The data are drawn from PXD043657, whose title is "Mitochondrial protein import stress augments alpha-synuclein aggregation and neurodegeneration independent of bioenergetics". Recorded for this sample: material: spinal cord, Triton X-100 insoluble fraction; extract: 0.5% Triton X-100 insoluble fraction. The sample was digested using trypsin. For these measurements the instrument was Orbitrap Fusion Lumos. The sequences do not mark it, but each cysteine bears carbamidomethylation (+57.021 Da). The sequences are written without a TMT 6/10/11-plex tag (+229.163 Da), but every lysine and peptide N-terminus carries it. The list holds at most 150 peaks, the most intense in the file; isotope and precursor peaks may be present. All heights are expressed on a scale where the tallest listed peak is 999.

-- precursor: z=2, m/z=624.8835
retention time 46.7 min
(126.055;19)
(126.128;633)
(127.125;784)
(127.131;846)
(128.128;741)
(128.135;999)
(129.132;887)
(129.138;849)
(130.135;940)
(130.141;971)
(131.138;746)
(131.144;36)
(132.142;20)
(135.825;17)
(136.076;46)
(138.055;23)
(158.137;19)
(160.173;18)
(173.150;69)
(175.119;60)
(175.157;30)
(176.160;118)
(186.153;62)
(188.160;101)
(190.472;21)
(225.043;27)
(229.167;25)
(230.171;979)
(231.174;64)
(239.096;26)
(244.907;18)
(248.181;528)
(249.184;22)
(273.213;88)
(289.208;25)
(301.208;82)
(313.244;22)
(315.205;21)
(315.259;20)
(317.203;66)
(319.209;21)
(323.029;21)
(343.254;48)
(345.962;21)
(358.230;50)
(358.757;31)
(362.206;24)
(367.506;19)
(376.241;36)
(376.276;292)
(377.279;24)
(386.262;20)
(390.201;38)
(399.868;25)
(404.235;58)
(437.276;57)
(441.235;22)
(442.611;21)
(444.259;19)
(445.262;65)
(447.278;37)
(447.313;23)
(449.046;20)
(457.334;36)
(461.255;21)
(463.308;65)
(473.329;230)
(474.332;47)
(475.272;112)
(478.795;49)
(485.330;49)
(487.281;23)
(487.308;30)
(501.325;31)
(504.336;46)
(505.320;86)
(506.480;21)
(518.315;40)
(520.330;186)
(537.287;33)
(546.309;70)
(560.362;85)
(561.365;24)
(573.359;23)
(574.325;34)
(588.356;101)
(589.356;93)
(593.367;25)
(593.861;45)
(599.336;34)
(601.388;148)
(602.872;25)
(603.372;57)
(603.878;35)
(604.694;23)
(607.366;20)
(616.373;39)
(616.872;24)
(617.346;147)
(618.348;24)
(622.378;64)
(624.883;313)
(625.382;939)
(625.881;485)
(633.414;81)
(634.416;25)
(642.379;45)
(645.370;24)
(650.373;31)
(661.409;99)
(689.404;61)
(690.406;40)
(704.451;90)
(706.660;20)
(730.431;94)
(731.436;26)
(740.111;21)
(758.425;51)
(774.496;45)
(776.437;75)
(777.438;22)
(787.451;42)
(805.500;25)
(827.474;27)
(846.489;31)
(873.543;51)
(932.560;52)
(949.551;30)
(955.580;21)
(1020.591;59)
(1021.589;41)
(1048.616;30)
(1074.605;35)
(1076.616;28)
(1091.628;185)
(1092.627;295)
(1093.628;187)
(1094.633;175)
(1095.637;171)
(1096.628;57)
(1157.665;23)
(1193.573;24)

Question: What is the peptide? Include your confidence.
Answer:
1) SSAITSPK (99%)

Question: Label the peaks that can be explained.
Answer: 126.128 -> reporter ion; 127.125 -> reporter ion; 127.131 -> reporter ion; 128.128 -> reporter ion; 128.135 -> reporter ion; 129.132 -> reporter ion; 129.138 -> reporter ion; 130.135 -> reporter ion; 130.141 -> reporter ion; 131.138 -> reporter ion; 131.144 -> reporter ion; 132.142 -> reporter ion isotope; 230.171 -> intact tag; 231.174 -> intact tag isotope; 289.208 -> a1+; 317.203 -> b1+; 376.241 -> a2+; 376.276 -> y1+; 377.279 -> y1+ isotope; 404.235 -> b2+; 447.278 -> a3+; 473.329 -> y2+; 474.332 -> y2+ isotope; 475.272 -> b3+; 560.362 -> y3+; 561.365 -> y3+ isotope; 588.356 -> b4+; 616.373 -> precursor-NH3++; 616.872 -> precursor-NH3++ isotope; 624.883 -> precursor++; 661.409 -> y4+; 689.404 -> b5+; 690.406 -> b5+ isotope; 758.425 -> b6-H2O+; 774.496 -> y5+; 776.437 -> b6+; 777.438 -> b6+ isotope; 932.560 -> y7+

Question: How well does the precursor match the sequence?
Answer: Theoretical m/z = 624.8818, thus error = +2.7 ppm.

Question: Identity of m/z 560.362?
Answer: m/z 560.362 = y3+; the last 3 residues (SPK), charge 1+.

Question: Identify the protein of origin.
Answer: Calcium/calmodulin-dependent protein kinase type II subunit beta (Camk2b, P28652), residues 362 to 369.

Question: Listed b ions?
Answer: b1, b2, b3, b4, b5 and b6.